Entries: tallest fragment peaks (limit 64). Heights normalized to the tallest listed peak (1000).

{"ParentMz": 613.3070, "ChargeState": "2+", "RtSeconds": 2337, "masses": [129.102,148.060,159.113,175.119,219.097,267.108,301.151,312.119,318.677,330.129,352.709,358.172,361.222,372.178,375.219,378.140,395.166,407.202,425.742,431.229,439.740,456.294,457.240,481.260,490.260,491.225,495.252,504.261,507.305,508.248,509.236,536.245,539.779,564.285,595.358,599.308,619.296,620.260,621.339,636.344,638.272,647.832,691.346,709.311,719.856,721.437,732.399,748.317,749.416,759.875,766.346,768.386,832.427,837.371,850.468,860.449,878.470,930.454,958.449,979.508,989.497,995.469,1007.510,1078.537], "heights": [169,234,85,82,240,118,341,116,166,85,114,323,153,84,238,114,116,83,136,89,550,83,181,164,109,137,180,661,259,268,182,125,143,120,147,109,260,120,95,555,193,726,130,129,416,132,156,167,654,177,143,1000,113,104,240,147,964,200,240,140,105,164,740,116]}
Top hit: KIQHELEEAE [tentative]; or KLQHELEEAE [tentative]
Observed mass: 1224.599 Da
Labelled peaks (best match): y1 at 148.06; y2 at 219.10; b4 at 507.31; b5 at 636.34; b5^2 at 318.68; b6^2 at 375.22; b7 at 878.47; b7^2 at 439.74; b8 at 1007.51; b8^2 at 504.26; b9 at 1078.54; b9^2 at 539.78; y3-H2O at 330.13; b6-NH3 at 732.40; b7-NH3^2 at 431.23; b8-H2O at 989.50; b8-H2O^2 at 495.25; int. HE at 267.11; int. ELE at 372.18; int. QHE at 395.17; int. IQHE at 508.25; int. HELE at 509.24

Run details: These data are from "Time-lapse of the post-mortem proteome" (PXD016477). The analysed material came from Mus musculus. Recorded for this sample: strain: CBB6F1; material: mandible (dentary); genotype: wild type; treatment: post-mortem at 21 °C; time: 24 h post-mortem. The enzyme used for digestion was trypsin. Instrument of acquisition: Q Exactive.